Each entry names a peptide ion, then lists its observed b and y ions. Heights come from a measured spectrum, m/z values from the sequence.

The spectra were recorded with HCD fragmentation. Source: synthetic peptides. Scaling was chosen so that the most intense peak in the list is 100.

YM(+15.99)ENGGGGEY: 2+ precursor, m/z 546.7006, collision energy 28
[182.081, 100.00] = y1
[911.320, 10.24] = b9
[782.277, 6.17] = b8
[782.295, 6.17] = y8
[311.106, 5.57] = b2
[440.149, 5.17] = b3
[554.192, 4.70] = b4
[668.234, 3.26] = b6

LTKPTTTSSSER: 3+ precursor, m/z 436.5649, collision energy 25
[565.258, 100.00] = y5
[478.226, 65.28] = y4
[597.802, 43.99] = y11²⁺
[547.278, 40.50] = y10²⁺
[666.305, 29.86] = y6
[391.194, 28.54] = y3
[965.453, 27.10] = y9
[483.230, 19.69] = y9²⁺
[215.139, 17.50] = b2
[642.382, 14.84] = b6
[283.132, 10.39] = y5²⁺
[333.656, 10.16] = y6²⁺
[321.695, 6.06] = b6²⁺
[175.119, 5.34] = y1
[239.616, 5.12] = y4²⁺
[743.430, 5.12] = b7
[304.162, 4.05] = y2
[767.353, 4.03] = y7
[372.219, 3.57] = b7²⁺
[541.334, 3.02] = b5
[868.401, 1.75] = y8
[384.180, 1.53] = y7²⁺
[343.234, 1.51] = b3
[830.462, 1.33] = b8
[271.171, 1.08] = b5²⁺

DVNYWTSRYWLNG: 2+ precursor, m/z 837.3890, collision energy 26
[329.146, 100.00] = b3
[996.490, 74.37] = y8
[1182.569, 72.80] = y9
[190.082, 55.03] = y2
[1185.532, 39.65] = b9
[303.166, 38.18] = y3
[492.209, 37.79] = b4
[1371.612, 37.60] = b10
[215.103, 28.66] = b2
[895.442, 27.39] = y7
[1022.469, 24.55] = b8
[1484.696, 16.87] = b11
[678.288, 15.50] = b5
[742.852, 14.82] = b11²⁺
[1345.632, 14.15] = y10
[489.246, 11.88] = y4
[808.410, 10.05] = y6
[686.309, 9.63] = b10²⁺
[593.270, 8.60] = b9²⁺
[511.738, 7.43] = b8²⁺
[779.336, 5.27] = b6

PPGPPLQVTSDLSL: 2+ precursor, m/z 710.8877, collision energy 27
[1089.557, 100.00] = b11
[219.134, 61.57] = y2
[786.451, 55.03] = b8
[1202.642, 30.74] = b12
[687.382, 30.32] = b7
[887.499, 20.34] = b9
[559.324, 13.24] = b6
[974.531, 10.97] = b10
[132.102, 10.09] = y1
[332.218, 4.71] = y3
[975.536, 4.28] = y9
[1289.674, 2.29] = b13
[635.325, 2.28] = y6
[252.134, 1.26] = b3

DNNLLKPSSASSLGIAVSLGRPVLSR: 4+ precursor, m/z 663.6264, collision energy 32
[662.907, 100.00] = y13²⁺
[577.854, 30.88] = y11²⁺
[634.396, 16.25] = y12²⁺
[719.449, 14.67] = y14²⁺
[977.558, 14.65] = y20²⁺
[542.335, 14.09] = y10²⁺
[762.965, 12.41] = y15²⁺
[806.481, 11.14] = y16²⁺
[230.077, 8.78] = b2
[457.204, 8.48] = b4
[344.120, 7.72] = b3
[492.801, 5.94] = y9²⁺
[570.288, 5.06] = b5
[175.119, 4.02] = y1
[652.041, 3.64] = y20³⁺
[969.500, 3.20] = b9
[694.739, 3.18] = y21³⁺
[571.356, 3.05] = y5
[1214.601, 2.70] = b12
[929.031, 2.51] = y19²⁺
[885.515, 2.37] = y18²⁺
[808.143, 2.22] = y24³⁺
[841.999, 2.03] = y17²⁺
[1040.537, 1.75] = b10
[449.285, 1.52] = y8²⁺
[392.743, 1.45] = y7²⁺
[1384.707, 1.15] = b14
[770.129, 1.07] = y23³⁺
[1127.569, 1.05] = b11
[607.804, 0.78] = b12²⁺
[692.857, 0.75] = b14²⁺
[882.468, 0.68] = b8
[698.383, 0.58] = b6
[520.772, 0.57] = b10²⁺
[732.434, 0.56] = y22³⁺
[784.479, 0.53] = y7
[262.164, 0.24] = y7³⁺